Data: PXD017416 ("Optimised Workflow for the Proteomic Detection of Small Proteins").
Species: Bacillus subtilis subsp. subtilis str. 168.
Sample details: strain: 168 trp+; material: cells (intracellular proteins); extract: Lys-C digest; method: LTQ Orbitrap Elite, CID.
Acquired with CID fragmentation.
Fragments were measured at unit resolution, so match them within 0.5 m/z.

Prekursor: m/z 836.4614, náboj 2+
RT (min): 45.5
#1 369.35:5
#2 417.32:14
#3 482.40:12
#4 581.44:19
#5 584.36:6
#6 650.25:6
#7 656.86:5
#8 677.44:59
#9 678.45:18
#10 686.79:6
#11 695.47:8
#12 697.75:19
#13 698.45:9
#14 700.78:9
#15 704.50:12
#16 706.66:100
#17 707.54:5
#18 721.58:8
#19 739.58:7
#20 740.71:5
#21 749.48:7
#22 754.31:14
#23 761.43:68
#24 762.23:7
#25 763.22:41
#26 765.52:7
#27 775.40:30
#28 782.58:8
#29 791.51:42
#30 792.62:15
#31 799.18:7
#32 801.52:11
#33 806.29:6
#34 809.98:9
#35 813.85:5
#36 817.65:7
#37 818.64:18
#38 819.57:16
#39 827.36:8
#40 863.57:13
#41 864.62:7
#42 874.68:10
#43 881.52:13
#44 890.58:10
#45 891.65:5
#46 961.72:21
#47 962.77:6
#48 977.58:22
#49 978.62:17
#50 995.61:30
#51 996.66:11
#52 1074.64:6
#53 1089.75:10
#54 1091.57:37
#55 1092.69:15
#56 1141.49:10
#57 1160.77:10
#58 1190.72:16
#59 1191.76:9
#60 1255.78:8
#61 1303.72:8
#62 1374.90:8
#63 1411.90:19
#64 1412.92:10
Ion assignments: 369.35 (b4); 417.32 (y3); 482.40 (b5); 581.44 (b6); 677.44 (y5); 695.47 (b7); 706.66 (b13++); 763.22 (b14++); 765.52 (b8-NH3); 782.58 (b8); 791.51 (y6); 792.62 (y6 13C); 863.57 (b9-H2O); 881.52 (b9); 890.58 (y7); 891.65 (y7 13C); 977.58 (y8); 995.61 (b10); 996.66 (b10 13C); 1091.57 (y9); 1092.69 (b11); 1190.72 (y10); 1191.76 (y10 13C); 1255.78 (b12); 1303.72 (y11); 1374.90 (y12); 1411.90 (b13); 1412.92 (b13 13C)
Candidate sequences: {"SPIALVNSVNPYRIE": "almost certain, 99%"}
Molecular formula: C75H122N20O23
Theoretical neutral mass: 1670.8992 Da
Mass error: +5.4 ppm
Share of listed intensity explained: 57%
Bonds covered: 12 of 14
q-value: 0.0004
From protein: Threonine synthase (thrC, P04990)
Observed mass: 1670.908 Da
Specificity: one end was not made by the enzyme
Order taken from the database: S1-I3